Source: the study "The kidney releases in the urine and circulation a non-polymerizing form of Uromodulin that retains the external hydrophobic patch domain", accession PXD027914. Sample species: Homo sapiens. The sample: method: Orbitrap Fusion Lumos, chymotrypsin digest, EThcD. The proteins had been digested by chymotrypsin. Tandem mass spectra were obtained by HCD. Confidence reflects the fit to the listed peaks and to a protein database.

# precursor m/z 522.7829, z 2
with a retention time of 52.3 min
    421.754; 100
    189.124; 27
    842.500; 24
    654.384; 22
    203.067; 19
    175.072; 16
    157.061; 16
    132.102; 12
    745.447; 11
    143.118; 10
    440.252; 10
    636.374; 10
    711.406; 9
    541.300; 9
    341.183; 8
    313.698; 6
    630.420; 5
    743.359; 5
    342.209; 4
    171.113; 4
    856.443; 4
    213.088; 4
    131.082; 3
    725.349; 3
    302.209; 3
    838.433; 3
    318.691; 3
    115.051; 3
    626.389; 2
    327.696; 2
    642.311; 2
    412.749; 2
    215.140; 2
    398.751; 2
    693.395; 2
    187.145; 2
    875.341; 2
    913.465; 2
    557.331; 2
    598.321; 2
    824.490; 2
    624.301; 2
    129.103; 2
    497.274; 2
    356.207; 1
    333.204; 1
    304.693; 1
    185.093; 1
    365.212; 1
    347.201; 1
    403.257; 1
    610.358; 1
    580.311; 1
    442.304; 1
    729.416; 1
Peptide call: SDPDKVTIGL [0.99]
Modified residues: none
Molecular formula: C45H77N11O17
Precursor error: +1.3 ppm
Explained intensity: 77%
Cleavages seen: 7 of 9
Taxon: Homo sapiens
Observed mass: 1043.551 Da
Order taken from the database: S1-D2, K5-V6
Peaks accounted for:
    421.754; 100 = y(8)²⁺
    189.124; 27 = y(2)
    842.500; 24 = y(8)
    654.384; 22 = internal-PDKVTI
    203.067; 19 = b(2)
    175.072; 16 = a(2)
    157.061; 16 = unknown
    132.102; 12 = y(1)
    745.447; 11 = y(7)
    143.118; 10 = unknown
    440.252; 10 = internal-PDKV
    636.374; 10 = unknown
    711.406; 9 = unknown
    541.300; 9 = internal-PDKVT
    341.183; 8 = internal-PDK
    313.698; 6 = unknown
    630.420; 5 = y(6)
    743.359; 5 = b(7)
    342.209; 4 = unknown
    171.113; 4 = y(2)-H2O
    856.443; 4 = b(8)
    213.088; 4 = internal-DP
    131.082; 3 = unknown
    725.349; 3 = b(7)-H2O
    302.209; 3 = y(3)
    838.433; 3 = b(8)-H2O
    318.691; 3 = unknown
    115.051; 3 = unknown
    626.389; 2 = unknown
    327.696; 2 = unknown
    642.311; 2 = b(6)
    412.749; 2 = y(8)-H2O²⁺
    215.140; 2 = internal-TI
    398.751; 2 = unknown
    693.395; 2 = unknown
    187.145; 2 = internal-TI-CO
    875.341; 2 = unknown
    913.465; 2 = b(9)
    557.331; 2 = unknown
    598.321; 2 = unknown
    824.490; 2 = y(8)-H2O
    624.301; 2 = b(6)-H2O
    129.103; 2 = unknown
    497.274; 2 = unknown
    356.207; 1 = unknown
    333.204; 1 = unknown
    304.693; 1 = unknown
    185.093; 1 = internal-DP-CO
    365.212; 1 = unknown
    347.201; 1 = unknown
    403.257; 1 = y(4)
    610.358; 1 = unknown
    580.311; 1 = unknown
    442.304; 1 = internal-KVTI
    729.416; 1 = unknown